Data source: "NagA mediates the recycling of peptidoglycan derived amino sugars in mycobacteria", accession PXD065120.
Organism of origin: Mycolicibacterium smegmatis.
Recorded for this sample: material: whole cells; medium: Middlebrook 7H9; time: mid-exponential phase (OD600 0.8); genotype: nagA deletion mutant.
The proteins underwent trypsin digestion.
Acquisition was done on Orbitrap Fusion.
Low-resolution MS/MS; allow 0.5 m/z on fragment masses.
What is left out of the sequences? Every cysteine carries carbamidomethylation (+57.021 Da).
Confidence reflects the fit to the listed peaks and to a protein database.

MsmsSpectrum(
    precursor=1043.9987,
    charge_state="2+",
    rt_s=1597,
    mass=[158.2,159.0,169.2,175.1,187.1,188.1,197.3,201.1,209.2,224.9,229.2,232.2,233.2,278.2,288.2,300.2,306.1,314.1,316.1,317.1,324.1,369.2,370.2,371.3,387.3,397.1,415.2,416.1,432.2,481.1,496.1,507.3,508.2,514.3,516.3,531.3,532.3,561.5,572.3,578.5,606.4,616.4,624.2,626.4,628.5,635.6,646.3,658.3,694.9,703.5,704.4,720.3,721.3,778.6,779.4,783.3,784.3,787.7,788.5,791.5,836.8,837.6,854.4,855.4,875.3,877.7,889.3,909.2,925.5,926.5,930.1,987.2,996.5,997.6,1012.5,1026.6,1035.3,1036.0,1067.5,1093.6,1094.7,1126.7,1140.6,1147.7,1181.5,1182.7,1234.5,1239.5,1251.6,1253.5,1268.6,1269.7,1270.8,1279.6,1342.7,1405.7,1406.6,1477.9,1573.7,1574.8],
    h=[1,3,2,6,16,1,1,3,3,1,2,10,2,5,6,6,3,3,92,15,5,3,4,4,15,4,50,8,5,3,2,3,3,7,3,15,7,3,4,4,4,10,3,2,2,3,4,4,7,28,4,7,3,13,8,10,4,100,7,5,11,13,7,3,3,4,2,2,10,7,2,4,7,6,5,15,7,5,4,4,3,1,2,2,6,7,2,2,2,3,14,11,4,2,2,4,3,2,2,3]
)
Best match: DAEVVPAHSNAAAAHDVAEGR
Confidence: near certain
Calculated monoisotopic mass: 2085.9828 Da
Explained intensity: 65%
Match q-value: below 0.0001
Protein match: Prephenate dehydratase (pheA, A0R643)
Taxon: Mycolicibacterium smegmatis
Measured neutral mass: 2085.983 Da
What each peak is: 159.0 a2, 175.1 y1, 187.1 b2, 232.2 y2, 288.2 a3, 316.1 b3, 387.3 a4, 397.1 b4-H2O, 415.2 b4, 416.1 b4 isotope, 432.2 y4, 531.3 y5, 532.3 y5 isotope, 646.3 y6, 703.5 y14 2+, 778.6 y16-H2O 2+ or b16 2+, 783.3 y7, 784.3 y7 isotope, 787.7 y16 2+, 791.5 a8, 836.8 y17 2+, 854.4 y8, 855.4 y8 isotope, 925.5 y9, 926.5 y9 isotope, 996.5 y10, 1067.5 y11, 1181.5 y12, 1251.6 y13-NH3, 1268.6 y13, 1269.7 y13 isotope, 1405.7 y14, 1406.6 y14 isotope, 1573.7 y16, 1574.8 y16 isotope